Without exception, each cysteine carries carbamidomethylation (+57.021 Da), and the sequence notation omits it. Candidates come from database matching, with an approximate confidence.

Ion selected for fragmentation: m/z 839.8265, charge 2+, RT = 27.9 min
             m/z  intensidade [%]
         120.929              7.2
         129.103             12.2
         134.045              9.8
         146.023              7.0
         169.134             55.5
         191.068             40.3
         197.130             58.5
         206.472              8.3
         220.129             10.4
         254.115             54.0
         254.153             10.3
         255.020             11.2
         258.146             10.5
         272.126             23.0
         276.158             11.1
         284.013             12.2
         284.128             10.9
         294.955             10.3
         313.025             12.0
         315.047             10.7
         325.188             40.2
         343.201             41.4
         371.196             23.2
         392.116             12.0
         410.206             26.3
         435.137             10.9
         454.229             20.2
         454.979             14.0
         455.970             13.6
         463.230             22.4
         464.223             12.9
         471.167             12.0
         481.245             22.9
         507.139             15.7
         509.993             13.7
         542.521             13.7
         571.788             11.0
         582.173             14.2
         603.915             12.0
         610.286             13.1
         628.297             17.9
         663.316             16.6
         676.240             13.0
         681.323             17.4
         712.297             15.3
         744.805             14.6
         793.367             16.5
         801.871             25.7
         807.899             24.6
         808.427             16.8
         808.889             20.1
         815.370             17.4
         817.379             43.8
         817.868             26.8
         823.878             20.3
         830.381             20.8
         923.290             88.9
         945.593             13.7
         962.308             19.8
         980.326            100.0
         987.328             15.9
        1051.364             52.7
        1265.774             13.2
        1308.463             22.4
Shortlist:
1. SSPVGAEAGPEDM[Oxidation]EDGD: 0.99
Monoisotopic mass: 1677.6312 Da | Mass error: +4.3 ppm | Protein match: SH3 domain-binding protein 5-like (SH3BP5L, Q7L8J4) | Organism: Homo sapiens | Measured neutral mass: 1677.638 Da | Order not shown by the fragments: S1-P3, G5-E7, P10-D12, E14-D15
Peak annotations: y(1) (134.045), y(2) (191.068), y(4) (435.137), y(5) (582.173), y(8) (923.290), y(9) (980.326), y(10) (1051.364), y(13) (1308.463), b(3) (272.126), b(4) (371.196), b(7) (628.297), y(9)-H2O (962.308), b(3)-H2O (254.115), b(5)-H2O (410.206), b(6)-H2O (481.245), b(7)-H2O (610.286), b(8)-H2O (681.323), a(4) (343.201), int PVG (254.153), int GPE (284.128), int PVGA (325.188), int EDM[Oxidation] (392.116), int PVGAE (454.229), int DM[Oxidation]ED (507.139)

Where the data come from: The biological material was derived from Homo sapiens. The fragments were produced by HCD.